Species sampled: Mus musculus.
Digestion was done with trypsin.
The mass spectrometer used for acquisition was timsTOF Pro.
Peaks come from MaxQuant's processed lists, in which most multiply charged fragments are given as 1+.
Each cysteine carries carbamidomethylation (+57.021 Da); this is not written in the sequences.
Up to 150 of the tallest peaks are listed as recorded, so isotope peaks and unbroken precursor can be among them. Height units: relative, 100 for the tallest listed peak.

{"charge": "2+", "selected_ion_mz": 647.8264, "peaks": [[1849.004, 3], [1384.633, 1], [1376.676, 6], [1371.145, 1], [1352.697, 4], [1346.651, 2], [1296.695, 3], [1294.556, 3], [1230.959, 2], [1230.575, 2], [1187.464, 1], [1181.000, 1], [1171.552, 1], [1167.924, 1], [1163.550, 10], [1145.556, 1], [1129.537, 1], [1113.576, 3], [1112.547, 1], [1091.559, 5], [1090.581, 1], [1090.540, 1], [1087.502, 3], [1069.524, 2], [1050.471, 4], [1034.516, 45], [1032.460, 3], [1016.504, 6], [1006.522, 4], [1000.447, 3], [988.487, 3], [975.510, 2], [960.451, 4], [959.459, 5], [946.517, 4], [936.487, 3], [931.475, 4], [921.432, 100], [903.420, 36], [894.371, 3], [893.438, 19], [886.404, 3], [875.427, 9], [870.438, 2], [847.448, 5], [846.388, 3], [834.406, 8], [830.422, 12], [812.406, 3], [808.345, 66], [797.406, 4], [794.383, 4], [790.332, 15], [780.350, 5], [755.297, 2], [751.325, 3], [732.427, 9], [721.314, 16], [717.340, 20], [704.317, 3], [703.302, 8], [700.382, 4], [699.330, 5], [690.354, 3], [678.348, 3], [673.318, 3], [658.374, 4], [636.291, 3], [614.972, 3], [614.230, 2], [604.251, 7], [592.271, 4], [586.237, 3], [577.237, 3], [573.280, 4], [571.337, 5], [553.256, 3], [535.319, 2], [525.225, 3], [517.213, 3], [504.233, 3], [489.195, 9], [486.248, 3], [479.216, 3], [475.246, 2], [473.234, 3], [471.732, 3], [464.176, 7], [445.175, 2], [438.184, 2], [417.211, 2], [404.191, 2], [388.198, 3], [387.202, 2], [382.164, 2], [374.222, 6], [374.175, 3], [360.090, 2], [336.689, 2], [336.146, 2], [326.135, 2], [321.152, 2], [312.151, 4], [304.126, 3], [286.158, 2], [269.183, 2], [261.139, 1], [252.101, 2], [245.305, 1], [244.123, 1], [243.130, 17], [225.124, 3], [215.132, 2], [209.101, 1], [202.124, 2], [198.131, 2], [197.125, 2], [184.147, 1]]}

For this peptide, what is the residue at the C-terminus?
Leucine or isoleucine, L/I.

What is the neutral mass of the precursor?
Neutral mass = 2 × (m/z − 1.00728) = 1293.638 Da.

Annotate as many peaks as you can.
261.139	y2 +EL
374.222	y3 +L
946.517	y8
1090.540	y10 +GS
464.176	b5
592.271	b6 +K
721.314	b7 +E
808.345	b8 +S
921.432	b9 +I
1034.516	b10 +L
1163.550	b11 +E
243.130	y2-H2O
703.302	b7-H2O
790.332	b8-H2O
903.420	b9-H2O
1016.504	b10-H2O
1145.556	b11-H2O
573.280	b11-H2O(2+)
780.350	a8
893.438	a9
1006.522	a10

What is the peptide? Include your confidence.
GFGSDKESILEL
Match probability: 99%

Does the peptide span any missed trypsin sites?
Uncut after K6; total 1.

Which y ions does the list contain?
y2, y3, y8 and y10.

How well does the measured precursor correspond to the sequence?
Calc. m/z 647.8299, error -5.4 ppm.